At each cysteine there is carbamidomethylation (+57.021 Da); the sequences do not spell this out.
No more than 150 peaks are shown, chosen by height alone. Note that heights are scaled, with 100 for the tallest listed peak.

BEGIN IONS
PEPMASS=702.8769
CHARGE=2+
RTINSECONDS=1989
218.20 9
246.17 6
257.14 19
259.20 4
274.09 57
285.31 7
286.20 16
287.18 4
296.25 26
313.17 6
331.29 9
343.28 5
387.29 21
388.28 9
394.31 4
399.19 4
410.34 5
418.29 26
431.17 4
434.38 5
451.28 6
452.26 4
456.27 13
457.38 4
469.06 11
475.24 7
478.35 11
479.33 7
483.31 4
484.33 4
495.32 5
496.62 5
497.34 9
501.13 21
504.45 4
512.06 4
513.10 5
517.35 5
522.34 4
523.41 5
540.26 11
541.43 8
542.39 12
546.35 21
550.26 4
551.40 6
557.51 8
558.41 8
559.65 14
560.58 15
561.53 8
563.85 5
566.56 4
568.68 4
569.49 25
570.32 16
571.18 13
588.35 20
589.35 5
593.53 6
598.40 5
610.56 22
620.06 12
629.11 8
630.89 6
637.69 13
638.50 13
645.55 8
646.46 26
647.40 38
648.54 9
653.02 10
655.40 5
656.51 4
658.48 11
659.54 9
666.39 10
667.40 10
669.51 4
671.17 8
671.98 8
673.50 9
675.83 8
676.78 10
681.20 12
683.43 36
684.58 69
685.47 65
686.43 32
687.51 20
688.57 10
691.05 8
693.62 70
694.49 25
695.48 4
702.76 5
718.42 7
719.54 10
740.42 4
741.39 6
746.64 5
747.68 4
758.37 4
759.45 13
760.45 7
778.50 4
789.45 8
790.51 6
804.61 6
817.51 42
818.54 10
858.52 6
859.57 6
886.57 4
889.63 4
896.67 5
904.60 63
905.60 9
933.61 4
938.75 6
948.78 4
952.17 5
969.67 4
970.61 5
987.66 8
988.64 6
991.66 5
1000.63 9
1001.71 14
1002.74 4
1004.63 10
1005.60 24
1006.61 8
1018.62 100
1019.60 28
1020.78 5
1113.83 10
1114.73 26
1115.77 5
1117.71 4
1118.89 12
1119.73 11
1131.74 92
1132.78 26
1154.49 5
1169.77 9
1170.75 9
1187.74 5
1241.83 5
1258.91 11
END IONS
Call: LCINSIGTQSLAK
Conf.: 0.99
Intensity explained: 40%; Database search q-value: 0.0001; Species: Trypanosoma brucei; Neutral mass: 1403.739 Da; Residues the ladder does not order: I6-G7, A12-K13
Assigned peaks:
| m/z | ion |
|---|---|
| 218.20 | y2 |
| 246.17 | a2 |
| 274.09 | b2 |
| 331.29 | y3 |
| 387.29 | b3 |
| 418.29 | y4 |
| 483.31 | b4-H2O |
| 484.33 | b4-NH3 |
| 546.35 | y5 |
| 588.35 | b5 |
| 589.35 | b5+i |
| 646.46 | y12²⁺ |
| 647.40 | y6 |
| 648.54 | y6+i |
| 683.43 | b6-H2O |
| 693.62 | p-H2O²⁺ |
| 740.42 | b7-H2O |
| 741.39 | b7-NH3 |
| 758.37 | b7 |
| 817.51 | y8 |
| 818.54 | y8+i |
| 859.57 | b8 |
| 886.57 | y9-H2O |
| 904.60 | y9 |
| 905.60 | y9+i |
| 987.66 | b9 |
| 988.64 | b9+i |
| 1018.62 | y10 |
| 1019.60 | y10+i |
| 1131.74 | y11 |
| 1132.78 | y11+i |
| 1187.74 | b11 |

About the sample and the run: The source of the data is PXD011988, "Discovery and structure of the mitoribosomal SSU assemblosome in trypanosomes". The sample under study is from Trypanosoma brucei brucei TREU927. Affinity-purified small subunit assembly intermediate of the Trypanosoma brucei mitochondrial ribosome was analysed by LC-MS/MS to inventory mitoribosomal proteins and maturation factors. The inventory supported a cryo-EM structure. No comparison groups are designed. Sample conditions: strain: TREU927; material: affinity-purified mitoribosomal small subunit assembly intermediate. Protein cleavage by trypsin. The mass spectrometer was LTQ Orbitrap Elite. Low-resolution MS/MS; allow 0.5 m/z on fragment masses.